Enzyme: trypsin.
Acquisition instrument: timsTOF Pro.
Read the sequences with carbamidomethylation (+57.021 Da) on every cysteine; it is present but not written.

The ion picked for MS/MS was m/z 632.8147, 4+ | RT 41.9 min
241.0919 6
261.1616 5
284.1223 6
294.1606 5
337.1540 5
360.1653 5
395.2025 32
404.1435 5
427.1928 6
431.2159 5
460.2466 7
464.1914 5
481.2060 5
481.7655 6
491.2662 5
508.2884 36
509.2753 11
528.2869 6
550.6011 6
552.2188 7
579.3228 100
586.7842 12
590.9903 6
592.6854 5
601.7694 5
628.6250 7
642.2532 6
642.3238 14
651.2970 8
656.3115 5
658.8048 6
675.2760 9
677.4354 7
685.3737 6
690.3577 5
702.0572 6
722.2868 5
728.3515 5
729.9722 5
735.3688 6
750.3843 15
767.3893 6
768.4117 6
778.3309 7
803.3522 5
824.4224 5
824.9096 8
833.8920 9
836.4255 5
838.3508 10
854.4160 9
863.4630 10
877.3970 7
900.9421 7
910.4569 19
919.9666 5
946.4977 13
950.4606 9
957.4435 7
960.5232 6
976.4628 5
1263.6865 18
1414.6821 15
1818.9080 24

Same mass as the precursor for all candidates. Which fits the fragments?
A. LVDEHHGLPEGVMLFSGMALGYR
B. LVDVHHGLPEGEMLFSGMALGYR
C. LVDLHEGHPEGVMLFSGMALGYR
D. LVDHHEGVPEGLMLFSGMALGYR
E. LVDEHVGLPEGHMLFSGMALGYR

Best fit: E

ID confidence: almost certain
What each peak is: int. LF at 261.1616, int. PEG at 284.1223, y3 at 395.2025, int. VDEH at 481.2060, y4-NH3 at 491.2662, y4 at 508.2884, y5 at 579.3228, b12(2+) at 642.3238, b7 at 750.3843, y7 at 767.3893, y8 at 854.4160, b8 at 863.4630, b17-H2O(2+) at 900.9421, b9 at 960.5232, b13 at 1414.6821, b17 at 1818.9080